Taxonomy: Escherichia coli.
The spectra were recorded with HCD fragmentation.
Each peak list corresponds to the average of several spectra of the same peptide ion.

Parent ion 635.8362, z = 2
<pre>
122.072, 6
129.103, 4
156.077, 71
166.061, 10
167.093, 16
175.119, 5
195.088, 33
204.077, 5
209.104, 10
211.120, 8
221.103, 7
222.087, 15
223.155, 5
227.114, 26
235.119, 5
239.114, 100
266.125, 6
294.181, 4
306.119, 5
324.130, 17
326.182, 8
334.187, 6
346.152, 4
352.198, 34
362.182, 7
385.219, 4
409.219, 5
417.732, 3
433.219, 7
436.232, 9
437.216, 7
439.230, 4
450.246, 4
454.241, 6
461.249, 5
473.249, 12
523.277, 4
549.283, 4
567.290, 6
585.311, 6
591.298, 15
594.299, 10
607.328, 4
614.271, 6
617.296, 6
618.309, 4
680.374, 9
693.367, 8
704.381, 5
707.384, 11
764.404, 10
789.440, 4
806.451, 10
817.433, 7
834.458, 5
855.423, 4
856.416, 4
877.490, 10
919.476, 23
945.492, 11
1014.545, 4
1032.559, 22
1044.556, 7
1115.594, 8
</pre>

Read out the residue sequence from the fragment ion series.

The precursor appears at m/z 635.8362 with charge 2+; its neutral mass is 1269.658 Da.

y ions read from the C-terminal end; the starting point is water plus a proton (19.018):
y1 156.077: +137.059 = H
y2 227.114: +71.037 = A
y3 326.182: +99.068 = V
y4 454.241: +128.059 = Q
y5 591.298: +137.057 = H
y6 704.381: +113.083 = L/I
y8 919.476: +215.095 = a gap that fits N + T, or Q + S (order open)
y9 1032.559: +113.083 = L/I
What remains between the final y ion and the whole peptide (MH+)? 238.11 = a gap that fits H + T (order open)

The b series is read from the N-terminus and starts from a proton (1.007):
b2 239.114: +238.107 = a gap that fits H + T (order open)
b3 352.198: +113.084 = L/I
b4 439.230: +87.032 = S
b5 567.290: +128.060 = Q
b6 680.374: +113.084 = L/I
b7 817.433: +137.059 = H
b8 945.492: +128.059 = Q
b9 1044.556: +99.064 = V
b10 1115.594: +71.038 = A
Taking water and the last b ion from MH+ leaves 137.06 = H

These steps get as far as (238.107 Da)LSQLHQVAH, leaving the gaps open. Read L as L or I.

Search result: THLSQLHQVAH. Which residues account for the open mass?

Gap 238.107 -> TH (238.107)
Its calculated mass is 1269.658 Da, and the precursor gives 1269.658.

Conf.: 99%
Assignments: 156.077 [y1], 227.114 [y2], 326.182 [y3], 454.241 [y4], 591.298 [y5], 704.381 [y6], 919.476 [y8], 1032.559 [y9], 585.311 [y10²⁺], 239.114 [b2], 352.198 [b3], 439.230 [b4], 567.290 [b5], 680.374 [b6], 817.433 [b7], 409.219 [b7²⁺], 945.492 [b8], 473.249 [b8²⁺], 1044.556 [b9], 1115.594 [b10], 209.104 [y2-H2O], 436.232 [y4-H2O], 437.216 [y4-NH3], 1014.545 [y9-H2O], 221.103 [b2-H2O], 334.187 [b3-H2O], 549.283 [b5-H2O], 211.120 [a2], 789.440 [a7], 266.125 [internal-HQ]